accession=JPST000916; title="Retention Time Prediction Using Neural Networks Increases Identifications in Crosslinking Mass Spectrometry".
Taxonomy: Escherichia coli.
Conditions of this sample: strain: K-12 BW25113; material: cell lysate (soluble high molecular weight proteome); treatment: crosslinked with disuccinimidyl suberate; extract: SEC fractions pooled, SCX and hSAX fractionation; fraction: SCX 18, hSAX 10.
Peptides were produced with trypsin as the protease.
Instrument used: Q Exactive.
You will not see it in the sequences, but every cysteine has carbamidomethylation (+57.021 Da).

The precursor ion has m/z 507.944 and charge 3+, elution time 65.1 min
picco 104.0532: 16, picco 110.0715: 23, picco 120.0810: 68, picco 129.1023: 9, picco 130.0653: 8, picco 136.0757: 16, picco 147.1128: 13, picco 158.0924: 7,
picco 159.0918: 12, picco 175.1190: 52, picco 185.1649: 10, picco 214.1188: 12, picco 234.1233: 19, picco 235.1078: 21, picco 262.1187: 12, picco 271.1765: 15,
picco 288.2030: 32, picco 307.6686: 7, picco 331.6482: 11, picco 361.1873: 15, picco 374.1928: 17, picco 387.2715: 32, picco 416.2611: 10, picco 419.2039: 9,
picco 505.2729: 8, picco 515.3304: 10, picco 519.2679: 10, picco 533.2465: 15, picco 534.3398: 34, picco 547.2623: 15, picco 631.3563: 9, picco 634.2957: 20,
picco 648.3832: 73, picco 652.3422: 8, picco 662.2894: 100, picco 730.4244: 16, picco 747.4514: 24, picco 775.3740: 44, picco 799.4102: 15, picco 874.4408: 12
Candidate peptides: {"DFRNEIVNFVLR": "99%"}
Modifications: none
Elemental formula: C69H108N20O19
Calculated mass: 1520.8100 Da
Matched intensity: 77%
Bond coverage: 9 of 11
Measured neutral mass: 1520.810 Da
Order taken from the database: D1-R3
Marked peaks:
Imm-F 120.08
y1-NH3 158.09
y1 175.12
internal-VN 214.12
internal-NF-CO 234.12
a2 235.11
internal-NF 262.12
y2-NH3 271.18
y2 288.20
b5++ 331.65
internal-VNF 361.19
y3 387.27
b3 419.20
b4 533.25
y4 534.34
internal-FRNE 547.26
y5-NH3 631.36
a5 634.30
y5 648.38
b5 662.29
y6-NH3 730.42
y6 747.45
b6 775.37
b7 874.44